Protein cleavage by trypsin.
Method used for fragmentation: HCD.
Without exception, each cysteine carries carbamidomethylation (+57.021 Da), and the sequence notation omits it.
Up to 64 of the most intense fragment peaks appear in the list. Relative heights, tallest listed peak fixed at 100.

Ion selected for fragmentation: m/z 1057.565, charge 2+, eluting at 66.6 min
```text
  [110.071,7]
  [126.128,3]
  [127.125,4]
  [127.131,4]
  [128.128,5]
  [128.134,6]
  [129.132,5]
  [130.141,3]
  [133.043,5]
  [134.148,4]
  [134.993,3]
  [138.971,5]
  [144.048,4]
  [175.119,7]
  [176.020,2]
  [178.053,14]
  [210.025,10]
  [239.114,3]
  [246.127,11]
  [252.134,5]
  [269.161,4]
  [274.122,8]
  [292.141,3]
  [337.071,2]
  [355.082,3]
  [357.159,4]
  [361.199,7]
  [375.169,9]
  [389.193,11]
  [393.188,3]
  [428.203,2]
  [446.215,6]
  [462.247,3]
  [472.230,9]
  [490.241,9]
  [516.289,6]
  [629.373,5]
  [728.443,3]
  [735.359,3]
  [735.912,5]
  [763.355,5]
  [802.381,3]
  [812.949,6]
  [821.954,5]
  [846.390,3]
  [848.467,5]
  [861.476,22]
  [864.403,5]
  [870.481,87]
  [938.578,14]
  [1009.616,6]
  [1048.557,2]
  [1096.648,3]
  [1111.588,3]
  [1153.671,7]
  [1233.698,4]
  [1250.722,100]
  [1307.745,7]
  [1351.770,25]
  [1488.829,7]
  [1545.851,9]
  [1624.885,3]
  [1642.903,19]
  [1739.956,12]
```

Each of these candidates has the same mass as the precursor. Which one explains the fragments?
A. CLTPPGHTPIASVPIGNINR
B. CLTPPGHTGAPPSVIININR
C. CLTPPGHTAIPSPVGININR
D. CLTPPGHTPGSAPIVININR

D, i.e. CLTPPGHTPGSAPIVININR.

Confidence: firm
Annotation: imm H = 110.071, a1 = 133.043, y1 = 175.119, int HT = 239.114, a2 = 246.127, int PPG = 252.134, b2 = 274.122, int PGH = 292.141, b3-H2O = 357.159, b3 = 375.169, int PPGH = 389.193, int PGHT = 393.188, int PPGHT = 490.241, y4 = 516.289, y5 = 629.373, y6 = 728.443, a7 = 735.359, y14-H2O++ = 735.912, b7 = 763.355, y16-H2O++ = 812.949, y16++ = 821.954, b8-H2O = 846.390, y17-H2O++ = 861.476, b8 = 864.403, y17++ = 870.481, y8 = 938.578, y9 = 1009.616, prec-H2O++ = 1048.557, y10 = 1096.648, y11 = 1153.671, y12-NH3 = 1233.698, y12 = 1250.722, y13 = 1351.770, y14 = 1488.829, y15 = 1545.851, y16-H2O = 1624.885, y16 = 1642.903, y17 = 1739.956